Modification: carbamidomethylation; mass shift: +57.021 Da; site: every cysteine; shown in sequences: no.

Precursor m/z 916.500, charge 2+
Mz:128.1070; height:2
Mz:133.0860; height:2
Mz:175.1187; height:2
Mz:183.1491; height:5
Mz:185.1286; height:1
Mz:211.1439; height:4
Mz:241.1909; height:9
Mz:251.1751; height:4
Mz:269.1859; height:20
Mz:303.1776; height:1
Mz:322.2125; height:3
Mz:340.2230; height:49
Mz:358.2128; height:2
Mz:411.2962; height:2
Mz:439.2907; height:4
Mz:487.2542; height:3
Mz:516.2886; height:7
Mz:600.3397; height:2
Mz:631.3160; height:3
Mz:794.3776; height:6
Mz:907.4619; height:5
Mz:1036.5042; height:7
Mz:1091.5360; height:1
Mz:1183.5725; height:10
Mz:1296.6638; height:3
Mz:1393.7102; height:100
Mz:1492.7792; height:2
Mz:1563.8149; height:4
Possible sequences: {"(ac)-LLAVPLFELYDNVQR": "85%", "anything else": "15%"}
Calculated monoisotopic mass: 1830.9880 Da
Neutral mass: 1830.985 Da
Fragment matches:
128.1070	a1
175.1187	y1
183.1491	internal-PL-CO
185.1286	internal-LA
211.1439	internal-PL
241.1909	a2
251.1751	b2-H2O
269.1859	b2
303.1776	y2
322.2125	b3-H2O
340.2230	b3
358.2128	internal-PLF
411.2962	a4
439.2907	b4
487.2542	internal-PLFE
516.2886	y4
600.3397	internal-PLFEL
631.3160	y5
794.3776	y6
907.4619	y7
1036.5042	y8
1183.5725	y9
1296.6638	y10
1393.7102	y11
1492.7792	y12
1563.8149	y13

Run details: In terms of species, the sample is from Nicotiana benthamiana. Sample conditions: material: leaf nuclear fractions and isolated Cajal bodies; extract: fluorescence-activated sorted nuclei and particles, crosslink reversed; method: label-free, Orbitrap Exploris 480, top20 HCD; pooled peak list. The peptides come from proteins digested with trypsin. Peaks come from MaxQuant's processed lists, in which most multiply charged fragments are given as 1+.